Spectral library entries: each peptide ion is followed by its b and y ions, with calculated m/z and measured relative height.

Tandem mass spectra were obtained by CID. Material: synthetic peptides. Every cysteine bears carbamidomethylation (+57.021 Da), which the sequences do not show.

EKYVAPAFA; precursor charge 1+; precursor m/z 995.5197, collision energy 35
405.213=410 y4
421.208=30 b3
476.250=360 y5
520.277=50 b4
575.319=60 y6
591.314=709 b5
688.366=100 b6
738.382=110 y7
759.404=200 b7
866.477=40 y8
906.472=999 b8

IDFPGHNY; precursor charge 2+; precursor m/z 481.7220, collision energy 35
182.081=146 y1
229.118=426 b2
294.132=24 y5 2+
296.124=49 y2
367.666=548 y6 2+
376.187=366 b3
391.185=305 b7 2+
425.180=110 y7 2+
433.183=12 y3
473.239=536 b4
490.204=61 y4
587.257=999 y5
667.320=97 b6
734.326=816 y6
781.363=134 b7
849.353=122 y7

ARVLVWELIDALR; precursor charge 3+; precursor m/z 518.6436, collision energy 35
175.119=40 y1
270.187=20 b5 2+
288.203=80 y2
294.179=100 y5 2+
350.721=220 y6 2+
359.240=180 y3
363.227=100 b6 2+
415.243=100 y7 2+
427.748=360 b7 2+
440.298=160 b4
474.267=919 y4
484.290=999 b8 2+
508.282=80 y8 2+
539.366=100 b5
540.832=559 b9 2+
587.351=679 y5
598.345=240 b10 2+
633.864=140 b11 2+
690.406=140 b12 2+
700.435=220 y6
725.446=80 b6
741.943=20 y12 2+
829.478=40 y7
854.488=180 b7
967.572=120 b8

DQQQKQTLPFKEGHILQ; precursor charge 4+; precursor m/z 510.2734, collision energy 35
147.076=31 y1
244.093=72 b2
260.160=31 y2
314.656=31 b5 2+
356.866=31 y9 3+
372.151=21 b3
373.245=21 y3
378.685=41 b6 2+
394.561=10 y10 3+
412.735=31 y7 2+
428.243=10 y11 3+
429.209=93 b7 2+
448.242=21 b11 3+
470.930=41 y12 3+
485.751=175 b8 2+
491.256=31 b12 3+
500.210=51 b4
534.278=10 b9 2+
534.795=999 y9 2+
555.950=144 b14 3+
567.325=21 y5
591.338=175 y10 2+
593.644=319 b15 3+
599.000=350 y15 3+
607.812=21 b10 2+
628.305=41 b5
631.339=278 b16 3+
641.686=10 y16 3+
641.861=144 y11 2+
696.367=51 y6
705.891=103 y12 2+
824.462=62 y7
833.421=93 b14 2+
857.411=31 b7
970.495=21 b8
971.531=21 y8
1068.584=10 y9

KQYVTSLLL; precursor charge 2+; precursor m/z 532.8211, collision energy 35
245.186=100 y2
358.270=10 y3
410.732=200 b7 2+
420.224=10 b3
445.302=60 y4
467.274=999 b8 2+
519.293=110 b4
546.350=60 y5
620.340=60 b5
645.418=10 y6
707.372=30 b6
808.482=10 y7
820.456=380 b7
933.540=230 b8

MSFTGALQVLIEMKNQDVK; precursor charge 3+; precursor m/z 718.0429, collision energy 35
219.080=40 b2
246.181=40 y2
366.148=30 b3
467.196=70 b4
496.247=10 y8 2+
552.790=30 y9 2+
603.310=30 y5
609.332=20 y10 2+
658.866=20 y11 2+
708.339=30 b7
779.437=140 y13 2+
814.956=120 y14 2+
843.466=729 y15 2+
893.990=599 y16 2+
953.974=60 b17 2+
967.524=999 y17 2+
991.488=10 y8
1003.508=80 b18 2+
1011.040=599 y18 2+

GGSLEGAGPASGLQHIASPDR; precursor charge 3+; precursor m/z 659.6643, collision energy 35
315.166=20 b4
387.199=10 y3
398.209=30 y7 2+
444.209=80 b5
474.231=20 y4
501.230=20 b6
545.268=40 y5
547.291=40 y10 2+
572.267=100 b7
590.807=50 y11 2+
629.289=60 b8
674.852=200 y13 2+
703.363=450 y14 2+
716.863=10 b16 2+
738.881=230 y15 2+
767.392=999 y16 2+
795.411=10 y7
831.913=440 y17 2+
888.455=30 y18 2+
901.937=20 b20 2+

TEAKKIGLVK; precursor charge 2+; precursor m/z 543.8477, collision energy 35
231.098=120 b2
246.181=60 y2
302.135=50 b3
336.208=20 b6 2+
359.265=10 y3
364.719=20 b7 2+
393.284=20 y7 2+
416.287=190 y4
421.261=30 b8 2+
428.803=999 y8 2+
430.230=60 b4
470.795=100 b9 2+
493.324=70 y9 2+
529.371=210 y5
558.325=40 b5
657.466=320 y6
671.409=90 b6
728.430=50 b7
785.561=150 y7
841.514=100 b8
856.598=280 y8
940.583=230 b9

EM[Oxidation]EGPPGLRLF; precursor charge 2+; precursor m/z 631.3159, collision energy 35
277.085=85 b2
279.170=213 y2
303.192=21 y5 2+
400.245=425 y7 2+
406.128=21 b3
428.756=42 y8 2+
435.271=425 y3
463.149=64 b4
492.234=191 b9 2+
493.277=170 y9 2+
548.355=999 y4
560.202=106 b5
566.795=106 y10 2+
605.377=404 y5
657.255=64 b6
702.430=234 y6
714.276=106 b7
799.482=468 y7
827.360=64 b8
856.504=276 y8
983.461=64 b9
985.547=149 y9
1096.546=128 b10

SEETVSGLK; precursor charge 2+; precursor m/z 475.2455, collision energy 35
147.113=60 y1
217.082=390 b2
260.197=10 y2
317.218=70 y3
346.124=130 b3
404.250=150 y4
447.172=330 b4
503.319=100 y5
546.241=30 b5
604.366=280 y6
633.273=20 b6
733.409=999 y7
803.378=50 b8

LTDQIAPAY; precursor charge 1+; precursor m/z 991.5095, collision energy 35
330.166=10 b3
350.171=60 y3
421.208=180 y4
458.225=40 b4
534.292=10 y5
571.309=90 b5
642.346=999 b6
662.351=10 y6
739.398=30 b7
810.436=380 b8